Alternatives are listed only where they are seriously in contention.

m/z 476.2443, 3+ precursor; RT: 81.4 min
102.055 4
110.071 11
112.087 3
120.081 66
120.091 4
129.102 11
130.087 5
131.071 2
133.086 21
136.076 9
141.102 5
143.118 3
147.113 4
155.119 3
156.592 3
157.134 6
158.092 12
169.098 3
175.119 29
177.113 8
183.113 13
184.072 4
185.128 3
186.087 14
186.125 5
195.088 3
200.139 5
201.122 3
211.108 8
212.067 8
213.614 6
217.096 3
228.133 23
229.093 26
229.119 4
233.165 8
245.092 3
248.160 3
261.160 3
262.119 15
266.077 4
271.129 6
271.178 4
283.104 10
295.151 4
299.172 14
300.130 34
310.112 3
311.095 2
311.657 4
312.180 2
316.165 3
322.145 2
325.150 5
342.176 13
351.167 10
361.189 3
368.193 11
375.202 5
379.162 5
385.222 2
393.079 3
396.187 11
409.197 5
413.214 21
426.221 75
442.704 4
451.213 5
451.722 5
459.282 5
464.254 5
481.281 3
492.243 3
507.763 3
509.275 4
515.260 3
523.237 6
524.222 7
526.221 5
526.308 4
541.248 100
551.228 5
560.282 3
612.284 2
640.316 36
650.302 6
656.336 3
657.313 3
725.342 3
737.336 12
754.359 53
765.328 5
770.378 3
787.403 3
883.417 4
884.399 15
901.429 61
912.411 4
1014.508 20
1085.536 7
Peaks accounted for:
y1 +R 175.12
y2 +H 312.18
y2²⁺ 156.59
y4 +GG 426.22
y4²⁺ 213.61
y5 +D 541.25
y5²⁺ 271.13
y6 +V 640.32
y7 +N 754.36
y8 +F 901.43
y8²⁺ 451.21
y9 +L 1014.51
y9²⁺ 507.76
y10 +A 1085.54
y12²⁺ +NN 657.31
b2 +IN 228.13
b3 +N 342.18
b4 +A 413.21
b5 +L 526.31
b7 +FN 787.40
y1-NH3 158.09
y2-NH3 295.15
y4-NH3 409.20
y5-H2O 523.24
y5-NH3 524.22
y5-H2O²⁺ 262.12
y6-H2O²⁺ 311.66
y7-NH3 737.34
y8-H2O 883.42
y8-NH3 884.40
y8-NH3²⁺ 442.70
b2-NH3 211.11
b3-NH3 325.15
b4-NH3 396.19
b5-NH3 509.28
b6-NH3 656.34
b7-NH3 770.38
a2 200.14
a4 385.22
int AL-CO 157.13
int AL 185.13
int NA 186.09
int GH 195.09
int NN 229.09
int LF-CO 233.17
int LF 261.16
int NAL 299.17
int NNA 300.13
int FNV 361.19
int LFN 375.20
immonium H 110.07
immonium R-NH3 112.09
immonium F 120.08
Best match: INNALFNVDGGHR
Confidence: 0.99
Modifications: none
Precursor mass error: -0.2 ppm
Explained intensity: 77%
Backbone bonds with an ion: 11 of 12
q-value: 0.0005
Organism: Saccharomyces cerevisiae
Observed mass: 1425.711 Da
Order taken from the database: none

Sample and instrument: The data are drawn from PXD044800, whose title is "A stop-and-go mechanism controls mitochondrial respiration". The sample derives from Saccharomyces cerevisiae. Recorded for this sample: material: mitochondria. Enzyme used for proteolysis: trypsin. These spectra were measured on Orbitrap Exploris 480.